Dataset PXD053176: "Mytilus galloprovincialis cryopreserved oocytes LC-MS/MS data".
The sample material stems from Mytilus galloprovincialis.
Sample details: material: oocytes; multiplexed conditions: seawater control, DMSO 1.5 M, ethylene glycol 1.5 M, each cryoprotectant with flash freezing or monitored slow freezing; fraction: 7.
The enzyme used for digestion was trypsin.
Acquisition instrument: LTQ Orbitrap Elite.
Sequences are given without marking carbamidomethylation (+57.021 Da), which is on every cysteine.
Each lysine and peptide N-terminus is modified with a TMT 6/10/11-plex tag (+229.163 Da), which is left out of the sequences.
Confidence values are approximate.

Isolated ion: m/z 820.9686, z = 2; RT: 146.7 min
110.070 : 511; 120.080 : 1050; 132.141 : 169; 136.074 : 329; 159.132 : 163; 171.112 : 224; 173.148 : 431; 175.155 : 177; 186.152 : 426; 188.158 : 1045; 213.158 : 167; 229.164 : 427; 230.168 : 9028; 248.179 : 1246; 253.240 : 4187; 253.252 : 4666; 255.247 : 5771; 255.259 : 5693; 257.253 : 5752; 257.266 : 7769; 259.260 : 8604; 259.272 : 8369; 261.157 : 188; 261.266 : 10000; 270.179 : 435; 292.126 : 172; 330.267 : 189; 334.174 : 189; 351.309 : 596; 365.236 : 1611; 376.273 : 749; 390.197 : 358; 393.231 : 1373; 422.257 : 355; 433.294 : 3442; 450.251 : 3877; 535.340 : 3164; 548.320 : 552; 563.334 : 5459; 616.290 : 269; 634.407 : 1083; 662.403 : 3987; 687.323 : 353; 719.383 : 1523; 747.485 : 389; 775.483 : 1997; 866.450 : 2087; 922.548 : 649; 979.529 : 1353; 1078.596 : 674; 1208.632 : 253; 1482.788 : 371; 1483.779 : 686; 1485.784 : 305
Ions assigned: 376.27: y1 +K, 433.29: y2 +G, 548.32: y3 +D, 719.38: y5 +GN, 866.45: y6 +F, 979.53: y7 +L, 1078.60: y8 +V, 393.23: b1 +Y, 450.25: b2 +G, 563.33: b3 +L, 662.40: b4 +V, 775.48: b5 +L, 922.55: b6 +F, 1208.63: b9 +GND, 365.24: a1, 422.26: a2, 535.34: a3, 634.41: a4, 747.49: a5, 270.18: int GLV, 120.08: imm. F, 136.07: imm. Y, 230.17: tag ion
ID: YGLVLFGNDGK
Confidence in the match: 99%
Molecular formula: C71[13C]8H123N15[15N]2O20
Monoisotopic mass: 1639.9339 Da
Precursor error: -6.9 ppm
Bond coverage: 9 of 10
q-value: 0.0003
Protein match: Formyltetrahydrofolate dehydrogenase (MGAL_10B092201A, A0A8B6EX80)
Location: 295-305
Order taken from the database: G7-N8